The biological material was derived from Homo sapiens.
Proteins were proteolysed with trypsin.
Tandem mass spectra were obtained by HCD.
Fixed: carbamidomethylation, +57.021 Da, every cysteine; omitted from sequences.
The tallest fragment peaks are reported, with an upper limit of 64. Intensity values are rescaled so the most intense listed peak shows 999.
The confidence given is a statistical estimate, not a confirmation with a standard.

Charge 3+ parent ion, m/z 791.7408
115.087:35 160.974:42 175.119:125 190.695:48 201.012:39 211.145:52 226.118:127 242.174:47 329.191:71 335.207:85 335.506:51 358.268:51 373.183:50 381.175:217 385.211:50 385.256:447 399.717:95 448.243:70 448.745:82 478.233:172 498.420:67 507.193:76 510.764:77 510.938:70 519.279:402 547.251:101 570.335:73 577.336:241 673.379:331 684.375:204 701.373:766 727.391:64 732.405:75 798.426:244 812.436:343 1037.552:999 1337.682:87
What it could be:
  TARPFGAPPPADSAPQQNGQPLR, very likely
Chemical formula: C103H161N33O32
Matched intensity: 75%
Backbone bonds with an ion: 10 of 22
Fragment ions:
mz,ion
175.12,y1
211.15,PL internal
226.12,PQ internal
329.19,b3
381.18,PPAD internal
385.26,y3
399.72,b8++
448.24,b9++
510.76,y9-NH3++
519.28,y9++
570.34,y5
673.38,a7
684.38,y6
701.37,b7
798.43,b8
812.44,y7
1037.55,y9